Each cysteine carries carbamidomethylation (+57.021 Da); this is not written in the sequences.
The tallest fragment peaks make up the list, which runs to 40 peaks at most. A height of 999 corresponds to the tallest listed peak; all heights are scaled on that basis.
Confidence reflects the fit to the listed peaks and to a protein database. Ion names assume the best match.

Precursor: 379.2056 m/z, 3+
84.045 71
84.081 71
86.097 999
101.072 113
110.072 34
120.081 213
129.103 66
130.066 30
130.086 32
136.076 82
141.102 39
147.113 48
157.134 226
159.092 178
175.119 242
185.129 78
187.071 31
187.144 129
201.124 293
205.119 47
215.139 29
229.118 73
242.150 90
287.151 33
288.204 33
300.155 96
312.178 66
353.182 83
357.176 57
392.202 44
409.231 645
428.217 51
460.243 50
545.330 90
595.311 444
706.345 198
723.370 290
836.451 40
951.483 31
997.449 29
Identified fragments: 84.045 immonium Q-NH3, 86.097 immonium L/I, 101.072 immonium Q, 110.072 immonium H, 157.134 a2, 159.092 immonium W, 175.119 y1, 185.129 b2, 187.071 int. AD, 201.124 int. DI-CO, 205.119 y3²⁺, 229.118 int. DI, 242.150 int. IQ, 300.155 b3, 312.178 y2, 357.176 int. DIQ, 392.202 y3-NH3, 409.231 y3, 428.217 int. ADIQ, 595.311 y4, 706.345 y5-NH3, 723.370 y5, 836.451 y6, 951.483 y7
Sequence: LADIQWPHR
Match confidence: 99%
Next best: none found
Elemental formula: C52H78N16O13
Calculated monoisotopic mass: 1134.5934 Da
Precursor mass error: +1.4 ppm
Intensity explained: 81%
Bonds covered: 7 of 8
Protein match: Uncharacterized protein (SMACR_08935, A0A8S8ZPW9)
Residues: 468-476
Organism: Sordaria macrospora
Order not fixed by the main ion series: L1-A2

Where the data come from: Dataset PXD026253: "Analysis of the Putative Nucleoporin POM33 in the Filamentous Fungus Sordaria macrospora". Species sampled: Sordaria macrospora. Experimental condition: material: mycelium; medium: biomalt maize medium (BMM), liquid; time: 3 days growth; extract: anti-TagRFP-T pulldown, in-gel tryptic digest. Proteins were digested with trypsin. Acquisition instrument: Q Exactive HF. Charge deconvolution was applied to those fragments whose charge was readable.